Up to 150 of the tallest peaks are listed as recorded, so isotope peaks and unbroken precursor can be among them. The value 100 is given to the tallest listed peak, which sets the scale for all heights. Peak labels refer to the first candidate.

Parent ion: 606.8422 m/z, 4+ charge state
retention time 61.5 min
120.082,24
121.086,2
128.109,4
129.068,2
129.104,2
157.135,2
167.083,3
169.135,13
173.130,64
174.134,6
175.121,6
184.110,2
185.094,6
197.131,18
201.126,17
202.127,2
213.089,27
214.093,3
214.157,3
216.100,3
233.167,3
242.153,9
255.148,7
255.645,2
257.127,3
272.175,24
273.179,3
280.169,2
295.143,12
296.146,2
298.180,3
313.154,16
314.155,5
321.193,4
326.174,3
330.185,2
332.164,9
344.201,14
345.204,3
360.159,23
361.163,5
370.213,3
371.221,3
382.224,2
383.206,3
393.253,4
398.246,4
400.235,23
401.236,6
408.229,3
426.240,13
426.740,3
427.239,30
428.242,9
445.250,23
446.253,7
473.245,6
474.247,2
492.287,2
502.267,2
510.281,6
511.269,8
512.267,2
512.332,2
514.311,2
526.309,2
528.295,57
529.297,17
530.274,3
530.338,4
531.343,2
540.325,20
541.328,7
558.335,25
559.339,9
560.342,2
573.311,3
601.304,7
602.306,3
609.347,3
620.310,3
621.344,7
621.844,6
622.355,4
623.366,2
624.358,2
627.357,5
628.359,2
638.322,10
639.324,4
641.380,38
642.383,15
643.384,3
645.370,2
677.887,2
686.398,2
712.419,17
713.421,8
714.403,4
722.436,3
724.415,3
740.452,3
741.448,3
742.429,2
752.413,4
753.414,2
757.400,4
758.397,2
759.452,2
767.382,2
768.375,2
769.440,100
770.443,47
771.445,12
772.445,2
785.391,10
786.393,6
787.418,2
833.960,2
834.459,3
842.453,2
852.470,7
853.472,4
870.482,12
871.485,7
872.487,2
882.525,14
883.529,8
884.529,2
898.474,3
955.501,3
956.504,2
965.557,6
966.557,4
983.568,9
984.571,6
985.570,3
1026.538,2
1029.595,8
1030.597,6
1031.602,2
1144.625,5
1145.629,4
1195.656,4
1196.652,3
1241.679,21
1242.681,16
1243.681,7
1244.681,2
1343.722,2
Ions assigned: 769.440 is y7 | 173.130 is a2 | 528.295 is y4 | 770.443 is y7 M+1 | 641.380 is y5 | 213.089 is internal PD | 558.335 is internal PVFTL | 120.082 is Imm-F | 272.175 is y2 | 445.250 is internal PVFT | 400.235 is y3 | 360.159 is internal PDF | 1241.679 is y11 | 197.131 is internal VP | 201.126 is b2 | 529.297 is y4 M+1 | 712.419 is y6 | 313.154 is internal PSQ | 1242.681 is y11 M+1 | 642.383 is y5 M+1 | 882.525 is y8 | 344.201 is internal PVF | 169.135 is internal VP-CO | 426.240 is internal LPSQ | 771.445 is y7 M+2 | 295.143 is internal PSQ-H2O | 638.322 is internal PSQLPD | 559.339 is internal PVFTL M+1 | 242.153 is internal QL | 1029.595 is y9 | 511.269 is y4-NH3 | 883.529 is y8 M+1 | 713.421 is y6 M+1 | 621.344 is y11(2+) | 255.148 is y2-NH3 | 1243.681 is y11 M+2 | 601.304 is internal PDFLGA | 446.253 is internal PVFT M+1 | 185.094 is internal PS | 174.134 is a2 M+1 | 621.844 is y11(2+) M+1 | 473.245 is internal LPDF | 401.236 is y3 M+1 | 1030.597 is y9 M+1 | 510.281 is y4-H2O | 175.121 is y1 | 1144.625 is y10 | 314.155 is internal PSQ M+1 | 627.357 is b6-H2O | 361.163 is internal PDF M+1 | 752.413 is y7-NH3 | 639.324 is internal PSQLPD M+1 | 321.193 is y5(2+) | 1145.629 is y10 M+1 | 643.384 is y5 M+2 | 345.204 is internal PVF M+1 | 214.093 is internal PD M+1 | 216.100 is internal SQ | 370.213 is internal LQQ | 602.306 is internal PDFLGA M+1 | 214.157 is internal QL-CO | 383.206 is y3-NH3 | 834.459 is y15(2+) M+1 | 273.179 is y2 M+1 | 167.083 is internal PS-H2O | 326.174 is internal LPD | 257.127 is internal QQ | 298.180 is b3 | 382.224 is y3-H2O | 121.086 is Imm-F M+1 | 645.370 is b6 | 884.529 is y8 M+2 | 624.358 is y5-NH3 | 628.359 is b6-H2O M+1 | 526.309 is b5-H2O | 1244.681 is y11 M+3 | 129.068 is internal GA | 474.247 is internal LPDF M+1 | 677.887 is y12(2+) | 560.342 is internal PVFTL M+2 | 772.445 is y7 M+3 | 753.414 is y7-NH3 M+1 | 833.960 is y15(2+) | 202.127 is b2 M+1 | 280.169 is b3-H2O | 1031.602 is y9 M+2 | 296.146 is internal PSQ-H2O M+1
Putative peptide: TVPVFTLPSQLPDFLGALQQPR
Certainty: strong
Calculated monoisotopic mass: 2423.3213 Da | Precursor mass error: +7.6 ppm | Protein match: Interleukin-17 receptor C (IL17RC, Q8NAC3) | Organism: Homo sapiens | Residues the ladder does not order: T1-V2, V4-T6, P8-Q10

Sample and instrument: Organism: Homo sapiens. The proteins had been digested by trypsin. Precursors were fragmented using HCD.